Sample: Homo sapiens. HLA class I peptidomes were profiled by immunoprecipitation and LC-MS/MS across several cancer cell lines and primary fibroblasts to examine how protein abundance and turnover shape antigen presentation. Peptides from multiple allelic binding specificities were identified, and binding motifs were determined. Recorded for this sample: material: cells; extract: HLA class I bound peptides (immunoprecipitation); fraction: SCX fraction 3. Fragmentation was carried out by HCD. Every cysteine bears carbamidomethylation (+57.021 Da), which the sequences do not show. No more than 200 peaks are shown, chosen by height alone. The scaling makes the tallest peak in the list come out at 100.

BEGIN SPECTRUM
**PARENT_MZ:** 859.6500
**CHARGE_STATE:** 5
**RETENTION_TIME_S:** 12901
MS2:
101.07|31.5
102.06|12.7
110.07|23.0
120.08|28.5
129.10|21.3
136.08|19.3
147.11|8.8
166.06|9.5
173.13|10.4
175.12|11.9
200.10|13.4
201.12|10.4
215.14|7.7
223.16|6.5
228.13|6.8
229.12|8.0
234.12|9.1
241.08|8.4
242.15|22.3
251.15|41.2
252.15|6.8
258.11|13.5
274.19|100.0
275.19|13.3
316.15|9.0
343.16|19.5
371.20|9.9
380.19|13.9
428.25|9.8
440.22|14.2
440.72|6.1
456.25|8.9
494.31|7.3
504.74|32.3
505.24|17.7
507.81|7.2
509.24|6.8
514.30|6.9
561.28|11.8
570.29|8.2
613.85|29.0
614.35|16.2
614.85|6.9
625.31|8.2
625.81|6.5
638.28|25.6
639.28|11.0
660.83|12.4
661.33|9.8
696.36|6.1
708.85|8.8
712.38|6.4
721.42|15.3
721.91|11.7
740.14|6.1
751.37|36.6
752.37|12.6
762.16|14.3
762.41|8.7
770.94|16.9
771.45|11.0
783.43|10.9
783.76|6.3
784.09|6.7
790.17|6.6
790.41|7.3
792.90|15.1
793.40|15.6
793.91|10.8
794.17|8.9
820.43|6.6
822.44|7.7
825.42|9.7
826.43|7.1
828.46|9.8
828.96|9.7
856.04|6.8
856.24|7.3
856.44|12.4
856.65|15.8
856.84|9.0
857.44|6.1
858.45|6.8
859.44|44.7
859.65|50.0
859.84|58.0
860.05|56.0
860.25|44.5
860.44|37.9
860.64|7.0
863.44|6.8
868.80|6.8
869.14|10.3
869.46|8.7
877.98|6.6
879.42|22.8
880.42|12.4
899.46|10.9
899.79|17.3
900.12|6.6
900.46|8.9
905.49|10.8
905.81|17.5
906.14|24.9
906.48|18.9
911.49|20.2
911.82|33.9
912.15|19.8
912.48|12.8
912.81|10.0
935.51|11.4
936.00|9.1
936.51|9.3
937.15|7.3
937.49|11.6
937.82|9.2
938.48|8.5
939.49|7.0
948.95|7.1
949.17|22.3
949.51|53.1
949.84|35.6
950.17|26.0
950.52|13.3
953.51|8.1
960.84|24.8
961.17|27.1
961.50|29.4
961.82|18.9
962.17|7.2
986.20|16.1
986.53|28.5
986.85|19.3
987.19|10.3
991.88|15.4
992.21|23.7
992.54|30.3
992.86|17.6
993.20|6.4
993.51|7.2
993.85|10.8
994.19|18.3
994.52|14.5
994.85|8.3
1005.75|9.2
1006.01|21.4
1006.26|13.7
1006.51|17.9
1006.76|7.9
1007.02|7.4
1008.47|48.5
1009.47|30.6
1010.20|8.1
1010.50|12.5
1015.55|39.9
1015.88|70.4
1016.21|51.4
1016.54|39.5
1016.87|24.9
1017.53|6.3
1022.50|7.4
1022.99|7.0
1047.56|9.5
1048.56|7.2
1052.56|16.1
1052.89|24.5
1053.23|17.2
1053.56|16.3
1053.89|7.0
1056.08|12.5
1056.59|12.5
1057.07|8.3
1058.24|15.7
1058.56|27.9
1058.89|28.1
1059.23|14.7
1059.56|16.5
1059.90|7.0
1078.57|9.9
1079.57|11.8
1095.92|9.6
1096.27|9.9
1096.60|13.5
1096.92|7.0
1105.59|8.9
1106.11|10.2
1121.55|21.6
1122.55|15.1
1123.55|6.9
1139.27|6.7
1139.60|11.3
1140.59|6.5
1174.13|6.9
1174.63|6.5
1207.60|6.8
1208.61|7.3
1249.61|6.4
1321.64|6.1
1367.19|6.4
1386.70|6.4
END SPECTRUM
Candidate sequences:
1. LHEEEIQELQAQIQEQHVQIDVDVSKPDLTAALRDVR via the M+1 peak (prob. 0.85)
2. other (prob. 0.15)
PTMs: none | Monoisotopic mass: 4292.2037 Da | Explained intensity: 50% | Backbone bonds with an ion: 24 of 36 | Source protein: Vimentin (VIM, P08670) | Organism: Homo sapiens | Observed mass: 4293.214 Da (M+1 peak)
Peak assignments:
101.07,Q immonium
102.06,E immonium
110.07,H immonium
175.12,y1
200.10,internal-QA
201.12,internal-ID-CO
215.14,internal-LT
223.16,a2
228.13,internal-VQ
229.12,internal-ID
242.15,internal-IQ
251.15,b2
252.15,b2 isotope
258.11,internal-QE
274.19,y2
275.19,y2 isotope
371.20,internal-EIQ
380.19,b3
440.22,b7++
440.72,b7++ isotope
456.25,internal-VQID
504.74,b8++
505.24,b8++ isotope
507.81,y9++
509.24,b4
514.30,y14+++
561.28,b9++
613.85,y11++
614.35,y11++ isotope
614.85,y11++ 2nd isotope
625.31,b10++
625.81,b10++ isotope
638.28,b5
639.28,b5 isotope
660.83,b11++
661.33,b11++ isotope
721.42,y13++
751.37,b6
752.37,b6 isotope
770.94,y14++
783.43,y7-NH3
828.46,y15++
856.04,precursor-NH3^5
856.24,precursor-NH3^5 isotope
856.44,precursor-NH3^5 2nd isotope
856.65,precursor-NH3^5 3rd isotope
868.80,y23+++
869.14,y23+++ isotope
877.98,y16++
879.42,b7
880.42,b7 isotope
911.49,y24+++
911.82,y24+++ isotope
912.15,y24+++ 2nd isotope
912.48,y24+++ 3rd isotope
935.51,y17++
949.17,y25+++
949.51,y25+++ isotope
949.84,y25+++ 2nd isotope
950.17,y25+++ 3rd isotope
991.88,y26+++
992.21,y26+++ isotope
992.54,y26+++ 2nd isotope
1008.47,b8
1009.47,b8 isotope
1015.55,y27+++
1015.88,y27+++ isotope
1016.21,y27+++ 2nd isotope
1016.54,y27+++ 3rd isotope
1047.56,y19-NH3++
1056.08,y19++
1056.59,y19++ isotope
1058.24,y28+++
1058.56,y28+++ isotope
1058.89,y28+++ 2nd isotope
1059.23,y28+++ 3rd isotope
1095.92,y29+++
1121.55,b9
1122.55,b9 isotope
1123.55,b9 2nd isotope
1174.13,y21++
1174.63,y21++ isotope
1249.61,b10